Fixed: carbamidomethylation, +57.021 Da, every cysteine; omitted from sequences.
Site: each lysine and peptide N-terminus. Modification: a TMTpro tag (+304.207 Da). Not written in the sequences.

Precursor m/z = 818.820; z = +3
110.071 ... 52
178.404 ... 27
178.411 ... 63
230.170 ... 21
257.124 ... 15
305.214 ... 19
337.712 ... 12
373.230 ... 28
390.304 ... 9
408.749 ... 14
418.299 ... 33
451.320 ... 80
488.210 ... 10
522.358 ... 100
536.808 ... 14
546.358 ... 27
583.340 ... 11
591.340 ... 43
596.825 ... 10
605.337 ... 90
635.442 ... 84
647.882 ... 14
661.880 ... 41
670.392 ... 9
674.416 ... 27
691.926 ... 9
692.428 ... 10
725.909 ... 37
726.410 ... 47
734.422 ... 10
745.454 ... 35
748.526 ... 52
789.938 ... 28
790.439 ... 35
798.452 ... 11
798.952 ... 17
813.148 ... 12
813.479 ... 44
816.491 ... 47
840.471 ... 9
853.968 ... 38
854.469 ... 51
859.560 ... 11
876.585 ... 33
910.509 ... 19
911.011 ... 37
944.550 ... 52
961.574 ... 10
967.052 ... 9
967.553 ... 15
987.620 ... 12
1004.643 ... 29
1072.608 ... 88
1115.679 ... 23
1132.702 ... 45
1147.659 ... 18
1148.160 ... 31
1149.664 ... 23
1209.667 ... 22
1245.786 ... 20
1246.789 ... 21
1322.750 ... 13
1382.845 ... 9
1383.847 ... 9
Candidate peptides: {"LQQAAQQHIQQQLLAK": "99%"}
PTMs: only the fixed ones
Chemical formula: C96[13C]14H186N28[15N]4O30
Calculated monoisotopic mass: 2453.4364 Da
Explained intensity: 77%
Bond coverage: 15 of 15
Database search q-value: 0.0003
From protein: G patch domain-containing protein 8 (GPATCH8, Q9UKJ3)
Position in protein: 1323-1338
Taxon: Homo sapiens
Fragment ions:
y1	451.320
y2	522.358
y3	635.442
y4	748.526
y5	876.585
y6	1004.643
y7	1132.702
y8	1245.786
y9	1382.845
y9²⁺	691.926
b1	418.299
b2	546.358
b3	674.416
b4	745.454
b5	816.491
b6	944.550
b7	1072.608
b8	1209.667
b8²⁺	605.337
b9	1322.750
b9²⁺	661.880
b10²⁺	725.909
b11²⁺	789.938
b12²⁺	853.968
b13²⁺	910.509
b14²⁺	967.052
y5-NH3	859.560
y6-NH3	987.620
y7-NH3	1115.679
b8-NH3²⁺	596.825
a1	390.304
precursor-NH3³⁺	813.148
QQ internal	257.124
imm(H)	110.071
tag ion	305.214
y9²⁺ 13C	692.428
b10²⁺ 13C	726.410
b11²⁺ 13C	790.439
b12²⁺ 13C	854.469
b13²⁺ 13C	911.011
b14²⁺ 13C	967.553
y8 13C	1246.789
y9 13C	1383.847

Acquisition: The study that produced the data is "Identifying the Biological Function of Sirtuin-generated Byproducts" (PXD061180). The sample is from Homo sapiens. Sample details: strain: HCT116; material: cell lysate; extract: soluble fraction after 48-58 °C heat gradient; multiplexed treatments: water control, O-acetyl-ADP-ribose, ADP-ribose, nicotinamide, NAD, AMP (1 mM each). Enzyme: trypsin. The spectra come from Orbitrap Fusion Lumos, and fragmentation was by HCD.